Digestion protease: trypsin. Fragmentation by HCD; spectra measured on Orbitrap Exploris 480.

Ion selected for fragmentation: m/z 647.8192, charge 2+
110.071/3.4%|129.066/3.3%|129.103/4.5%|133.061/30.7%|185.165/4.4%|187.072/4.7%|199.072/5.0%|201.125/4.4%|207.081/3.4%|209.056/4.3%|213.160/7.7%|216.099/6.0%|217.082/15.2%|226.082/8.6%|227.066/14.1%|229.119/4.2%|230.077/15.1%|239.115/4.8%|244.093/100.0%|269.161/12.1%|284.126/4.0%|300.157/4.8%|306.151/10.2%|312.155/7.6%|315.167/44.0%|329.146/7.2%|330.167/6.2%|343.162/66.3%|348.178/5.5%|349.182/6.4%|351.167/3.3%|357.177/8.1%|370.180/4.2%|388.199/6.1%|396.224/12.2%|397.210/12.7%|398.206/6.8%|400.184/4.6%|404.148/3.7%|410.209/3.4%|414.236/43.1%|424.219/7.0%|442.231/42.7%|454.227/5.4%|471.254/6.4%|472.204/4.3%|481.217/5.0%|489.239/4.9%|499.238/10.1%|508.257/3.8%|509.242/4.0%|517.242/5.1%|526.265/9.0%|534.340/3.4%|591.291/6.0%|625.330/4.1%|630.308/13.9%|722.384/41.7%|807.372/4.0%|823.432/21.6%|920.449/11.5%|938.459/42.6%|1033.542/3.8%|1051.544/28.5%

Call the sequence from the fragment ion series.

With a charge of 2+, the precursor at m/z 647.8192 amounts to 1293.624 Da as a neutral molecule.

y-ion ladder, read starting at the C-terminus, from H2O plus a proton (19.018):
y2 269.161: +250.143 = a gap consistent with H + L/I
y3 398.206: +129.045 = E
y4 526.265: +128.059 = Q
y5 625.330: +99.065 = V
y6 722.384: +97.054 = P
y7 823.432: +101.048 = T
y8 938.459: +115.027 = D
y9 1051.544: +113.085 = L/I
Whole peptide (MH+) minus the last y ion: 243.09 = a gap consistent with D + Q, or E + N, or G + W

The b ladder begins at 1.007 (a proton) and is read from the N-terminus:
b2 244.093: +243.086 = a gap consistent with D + Q, or E + N, or G + W
b3 357.177: +113.084 = L/I
b4 472.204: +115.027 = D

From these steps alone: {243.086}LDTPVQE{250.143}. Read L as L or I.

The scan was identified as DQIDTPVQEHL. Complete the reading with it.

Gap 243.086 -> DQ (243.086)
Gap 250.143 -> HL (250.143)
Total: 1293.620 Da calculated, 1293.624 Da from the precursor.

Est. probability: 0.99
Peak annotations:
| m/z | ion |
|---|---|
| 110.071 | imm(H) |
| 199.072 | internal DT-H2O |
| 201.125 | internal ID-CO |
| 216.099 | a2 |
| 217.082 | internal DT |
| 226.082 | b2-H2O |
| 227.066 | b2-NH3 |
| 229.119 | internal ID |
| 244.093 | b2 |
| 269.161 | y2 |
| 312.155 | internal IDT-H2O |
| 330.167 | internal IDT |
| 357.177 | b3 |
| 398.206 | y3 |
| 454.227 | internal PVQE |
| 472.204 | b4 |
| 508.257 | y4-H2O |
| 509.242 | y4-NH3 |
| 526.265 | y4 |
| 591.291 | internal PVQEH |
| 625.330 | y5 |
| 722.384 | y6 |
| 823.432 | y7 |
| 920.449 | y8-H2O |
| 938.459 | y8 |
| 1033.542 | y9-H2O |
| 1051.544 | y9 |